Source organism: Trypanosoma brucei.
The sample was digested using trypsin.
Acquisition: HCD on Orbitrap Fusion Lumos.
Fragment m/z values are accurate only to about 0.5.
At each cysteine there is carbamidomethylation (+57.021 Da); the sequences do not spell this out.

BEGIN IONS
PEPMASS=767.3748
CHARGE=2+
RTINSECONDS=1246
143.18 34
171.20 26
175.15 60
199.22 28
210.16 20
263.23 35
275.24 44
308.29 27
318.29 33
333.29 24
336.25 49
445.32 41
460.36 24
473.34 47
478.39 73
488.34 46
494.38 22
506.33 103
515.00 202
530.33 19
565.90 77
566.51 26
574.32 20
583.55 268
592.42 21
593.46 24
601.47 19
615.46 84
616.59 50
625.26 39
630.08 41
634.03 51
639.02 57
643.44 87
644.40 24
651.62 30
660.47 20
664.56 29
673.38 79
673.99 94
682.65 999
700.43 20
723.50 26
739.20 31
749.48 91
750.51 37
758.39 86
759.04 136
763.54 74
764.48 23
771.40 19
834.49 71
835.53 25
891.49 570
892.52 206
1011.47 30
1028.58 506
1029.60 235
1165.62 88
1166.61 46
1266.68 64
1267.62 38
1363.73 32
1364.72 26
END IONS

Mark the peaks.
175.15 is y1 +R; 333.29 is y3 +AS; 592.42 is y5 +CV; 763.54 is y7 +GN; 834.49 is y8 +A; 891.49 is y9 +G; 1028.58 is y10 +H; 515.00 is y10++; 1165.62 is y11 +H; 583.55 is y11++; 1266.68 is y12 +T; 634.03 is y12++; 1363.73 is y13 +P; 682.65 is y13++; 171.20 is b2 +GL; 506.33 is b5 +PTH; 643.44 is b6 +H; 700.43 is b7 +G; 771.40 is b8 +A; 1011.47 is y10-NH3; 488.34 is b5-H2O; 143.18 is a2; 478.39 is a5; 615.46 is a6; 758.39 is precursor-H2O++; 644.40 is b6 isotope; 764.48 is y7 isotope; 835.53 is y8 isotope; 892.52 is y9 isotope; 1029.60 is y10 isotope; 1166.61 is y11 isotope; 1267.62 is y12 isotope; 1364.72 is y13 isotope

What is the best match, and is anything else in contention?
GLPTHHGAGNCVASR
Reliability: 0.99

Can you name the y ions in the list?
y1, y3, y5, y7, y8, y9, y10, y11, y12 and y13.

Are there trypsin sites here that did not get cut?
None.

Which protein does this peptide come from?
Uncharacterized protein (Tb10.389.1160, Q388Z1), residues 304 to 318.